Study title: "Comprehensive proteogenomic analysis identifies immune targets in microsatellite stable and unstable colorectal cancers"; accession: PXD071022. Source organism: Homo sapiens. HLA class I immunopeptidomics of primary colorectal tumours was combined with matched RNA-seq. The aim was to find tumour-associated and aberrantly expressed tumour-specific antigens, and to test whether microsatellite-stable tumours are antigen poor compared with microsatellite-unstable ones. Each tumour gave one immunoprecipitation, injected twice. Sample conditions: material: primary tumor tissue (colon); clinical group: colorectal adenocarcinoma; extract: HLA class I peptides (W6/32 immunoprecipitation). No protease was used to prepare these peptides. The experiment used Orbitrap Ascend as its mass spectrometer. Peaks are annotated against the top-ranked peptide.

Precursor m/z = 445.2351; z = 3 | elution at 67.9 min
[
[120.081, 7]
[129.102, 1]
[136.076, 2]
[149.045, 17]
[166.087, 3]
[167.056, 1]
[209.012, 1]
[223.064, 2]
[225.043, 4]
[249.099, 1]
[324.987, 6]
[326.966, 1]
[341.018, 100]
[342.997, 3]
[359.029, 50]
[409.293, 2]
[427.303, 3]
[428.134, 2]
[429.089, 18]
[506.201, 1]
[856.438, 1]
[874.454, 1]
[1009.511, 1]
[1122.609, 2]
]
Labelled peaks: Imm-F = 120.081 | Imm-Y = 136.076 | y1 = 166.087 | b2-NH3 = 249.099 | b4-NH3 = 506.201 | b8-H2O = 874.454
Suggested sequence: QHEQIGKAYIF [60%]